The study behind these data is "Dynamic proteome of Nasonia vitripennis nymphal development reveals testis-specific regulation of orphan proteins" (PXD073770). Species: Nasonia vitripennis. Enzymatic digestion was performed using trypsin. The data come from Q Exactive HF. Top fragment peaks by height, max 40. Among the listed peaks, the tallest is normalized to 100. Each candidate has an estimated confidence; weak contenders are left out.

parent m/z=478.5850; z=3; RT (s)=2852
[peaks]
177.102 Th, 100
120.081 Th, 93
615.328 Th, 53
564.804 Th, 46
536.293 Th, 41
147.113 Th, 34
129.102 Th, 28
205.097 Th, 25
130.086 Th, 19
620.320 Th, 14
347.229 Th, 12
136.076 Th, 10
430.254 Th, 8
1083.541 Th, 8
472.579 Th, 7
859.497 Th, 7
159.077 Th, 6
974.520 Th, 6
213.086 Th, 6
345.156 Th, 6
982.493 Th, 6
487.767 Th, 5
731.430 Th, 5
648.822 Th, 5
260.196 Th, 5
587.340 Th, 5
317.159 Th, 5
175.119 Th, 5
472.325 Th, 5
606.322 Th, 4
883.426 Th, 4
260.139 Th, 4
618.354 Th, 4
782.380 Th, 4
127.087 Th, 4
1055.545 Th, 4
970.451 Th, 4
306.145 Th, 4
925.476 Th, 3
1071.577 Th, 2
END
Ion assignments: 147.113 (y1), 260.196 (y2), 347.229 (y3), 618.354 (y5), 859.497 (y7), 430.254 (y7²⁺), 974.520 (y8), 487.767 (y8²⁺), 1071.577 (y9), 536.293 (y9²⁺), 564.804 (y10²⁺), 615.328 (y11²⁺), 205.097 (b2), 306.145 (b3), 129.102 (y1-H2O), 130.086 (y1-NH3), 606.322 (y11-H2O²⁺), 345.156 (b4-H2O), 177.102 (a2), 472.579 (parent-H2O³⁺), 159.077 (internal TG), 213.086 (internal PD), 120.081 (imm. F)
Sequences that fit: {"GFTGPDQLRDSLK": "99%"}
Modifications: none; Chemical formula: C62H100N18O21; Calculated mass: 1432.7310 Da; Precursor error: +1.5 ppm; Cleavages seen: 9 of 12; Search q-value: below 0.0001; Source protein: Malate dehydrogenase (A0A7M7Q803); Organism: Nasonia vitripennis; Observed mass: 1432.733 Da; Residues the ladder does not order: G1-F2, Q7-L8, R9-D10